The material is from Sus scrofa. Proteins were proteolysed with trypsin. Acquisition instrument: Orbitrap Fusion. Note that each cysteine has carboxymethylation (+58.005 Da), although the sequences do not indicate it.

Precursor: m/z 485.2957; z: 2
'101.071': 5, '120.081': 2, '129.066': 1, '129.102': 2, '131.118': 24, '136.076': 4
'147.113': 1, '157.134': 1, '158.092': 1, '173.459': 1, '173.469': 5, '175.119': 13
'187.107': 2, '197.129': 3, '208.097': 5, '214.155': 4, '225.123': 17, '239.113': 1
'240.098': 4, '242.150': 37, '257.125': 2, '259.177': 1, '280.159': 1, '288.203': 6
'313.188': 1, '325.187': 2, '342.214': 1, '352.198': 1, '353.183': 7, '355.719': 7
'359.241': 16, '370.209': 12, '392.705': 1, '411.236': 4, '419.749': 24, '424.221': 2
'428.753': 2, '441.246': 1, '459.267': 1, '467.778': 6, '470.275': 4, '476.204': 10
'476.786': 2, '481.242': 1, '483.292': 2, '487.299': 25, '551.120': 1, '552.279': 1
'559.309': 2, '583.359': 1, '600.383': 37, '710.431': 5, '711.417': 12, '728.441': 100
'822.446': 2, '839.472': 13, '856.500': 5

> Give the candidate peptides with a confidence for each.
LQQLQALR (confidence 0.99)

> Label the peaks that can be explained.
728.44 y6, 242.15 b2, 600.38 y5, 487.30 y4, 225.12 b2-NH3, 359.24 y3, 839.47 y7-NH3, 175.12 y1, 370.21 b3, 711.42 y6-NH3, 353.18 b3-NH3, 288.20 y2, 856.50 y7, 101.07 imm(Q), 470.28 y4-NH3, 214.16 a2, 257.13 int(QQ), 428.75 y7++, 476.79 prec-NH3++, 483.29 b4, 158.09 y1-NH3, 342.21 a3, 583.36 y5-NH3, 313.19 int(LQA), 352.20 b3-H2O, 441.25 int(QLQA)

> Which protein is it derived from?
Aldehyde dehydrogenase family 3 member A2 (A0A8D1HL72), residues 101 to 108 (not unique: other genes encoding it, 35).

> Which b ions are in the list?
b2, b3 and b4.

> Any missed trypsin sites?
Missed cleavages: none.

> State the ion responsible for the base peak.
The identity of the m/z 728.441 peak is y6: the last 6 residues (QLQALR), charge 1+.